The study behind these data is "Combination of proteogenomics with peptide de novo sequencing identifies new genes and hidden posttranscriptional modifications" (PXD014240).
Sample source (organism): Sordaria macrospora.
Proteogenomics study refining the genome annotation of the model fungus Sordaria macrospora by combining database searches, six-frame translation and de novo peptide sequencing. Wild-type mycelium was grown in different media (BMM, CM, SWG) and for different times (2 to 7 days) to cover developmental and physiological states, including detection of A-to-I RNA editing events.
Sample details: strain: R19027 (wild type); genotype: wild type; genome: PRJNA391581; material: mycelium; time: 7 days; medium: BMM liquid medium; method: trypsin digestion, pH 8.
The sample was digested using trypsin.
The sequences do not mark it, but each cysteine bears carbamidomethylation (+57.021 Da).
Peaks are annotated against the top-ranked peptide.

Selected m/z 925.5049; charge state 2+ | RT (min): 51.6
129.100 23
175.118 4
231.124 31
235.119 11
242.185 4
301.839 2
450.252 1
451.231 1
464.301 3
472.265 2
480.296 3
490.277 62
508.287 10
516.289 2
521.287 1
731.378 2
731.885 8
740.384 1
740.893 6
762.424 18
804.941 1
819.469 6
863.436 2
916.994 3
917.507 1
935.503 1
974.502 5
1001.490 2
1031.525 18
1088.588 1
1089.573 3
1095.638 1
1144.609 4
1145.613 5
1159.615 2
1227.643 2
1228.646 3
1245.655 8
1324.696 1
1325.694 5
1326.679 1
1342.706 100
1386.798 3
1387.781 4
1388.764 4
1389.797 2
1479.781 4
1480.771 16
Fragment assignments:
y12: 1342.706
b4-H2O: 490.277
y6: 762.424
y9: 1031.525
int. HP: 235.119
b4: 508.287
y13-NH3^2: 731.885
y11: 1245.655
b7: 819.469
y12-NH3: 1325.694
y8: 974.502
y10 iso1: 1145.613
y13: 1479.781
y1: 175.118
int. LK: 242.185
y10: 1144.609
a4: 480.296
precursor-NH3^2: 916.994
y11-NH3: 1228.646
y13-H2O^2: 731.378
y11-H2O: 1227.643
y3: 450.252
y13^2: 740.384
y4: 521.287
b10: 1088.588
y12-H2O: 1324.696
Sequence: [Acetyl]-SLKHPTLGPDQIAQFR
Certainty: fairly high
Elemental formula: C83H132N24O24
Error: +5.7 ppm
Intensity explained: 72%
Bond coverage: 10 of 15
Protein match: Calmodulin (SMACR_07478, A0A8S8ZKJ6)
Taxon: Sordaria macrospora
Neutral mass: 1848.995 Da
Order not fixed by the main ion series: S1-K3, P9-D10, Q11-I12, Q14-F15